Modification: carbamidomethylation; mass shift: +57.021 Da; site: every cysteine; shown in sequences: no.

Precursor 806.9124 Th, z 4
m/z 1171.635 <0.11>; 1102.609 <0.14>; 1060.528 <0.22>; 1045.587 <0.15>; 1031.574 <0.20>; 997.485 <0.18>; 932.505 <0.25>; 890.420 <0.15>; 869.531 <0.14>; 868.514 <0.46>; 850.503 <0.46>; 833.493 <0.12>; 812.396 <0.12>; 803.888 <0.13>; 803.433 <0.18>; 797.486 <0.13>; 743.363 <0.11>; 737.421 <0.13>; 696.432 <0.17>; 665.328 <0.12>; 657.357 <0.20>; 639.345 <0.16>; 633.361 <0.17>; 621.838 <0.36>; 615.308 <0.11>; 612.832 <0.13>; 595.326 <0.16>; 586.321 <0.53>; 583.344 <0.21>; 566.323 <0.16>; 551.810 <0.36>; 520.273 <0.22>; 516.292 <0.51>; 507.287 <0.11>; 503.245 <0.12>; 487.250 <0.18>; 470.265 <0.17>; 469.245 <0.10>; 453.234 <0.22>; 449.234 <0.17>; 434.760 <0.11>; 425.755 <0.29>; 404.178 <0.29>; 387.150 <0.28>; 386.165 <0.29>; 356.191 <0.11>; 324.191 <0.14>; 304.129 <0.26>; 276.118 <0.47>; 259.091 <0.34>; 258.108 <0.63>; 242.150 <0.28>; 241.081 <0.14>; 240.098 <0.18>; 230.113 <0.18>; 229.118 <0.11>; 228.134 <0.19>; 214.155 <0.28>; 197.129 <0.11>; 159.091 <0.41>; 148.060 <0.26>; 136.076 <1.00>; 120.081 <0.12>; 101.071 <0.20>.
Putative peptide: VPIM[+15.9949]AHPPAIYSDNTLQEWLEAVLASSQK (0.90)
Molecular formula: C145H226N36O45S
Intensity explained: 22%
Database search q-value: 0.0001
Source protein: Protein FAM151A (Fam151a, Q8QZW3)
Location: 114-142
Taxon: Mus musculus
Observed mass: 3223.620 Da
Stretches of unproven order: V1-P2, I3-T15, L16-E18, E21-V23, S26-K29
Peak assignments:
449.234 y4
520.273 y5
633.361 y6
932.505 y9
1045.587 y10
197.129 b2
812.396 b15++
997.485 b18++
503.245 y5-NH3
803.888 b15-NH3++
101.071 imm. Q
136.076 imm. Y
159.091 imm. W

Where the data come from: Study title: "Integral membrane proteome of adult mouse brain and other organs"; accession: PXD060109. Taxonomy: Mus musculus. Conditions of this sample: genotype: wild type; material: kidney; extract: integral membrane fraction (carbonate-extracted); time: adult. For digestion, trypsin was used.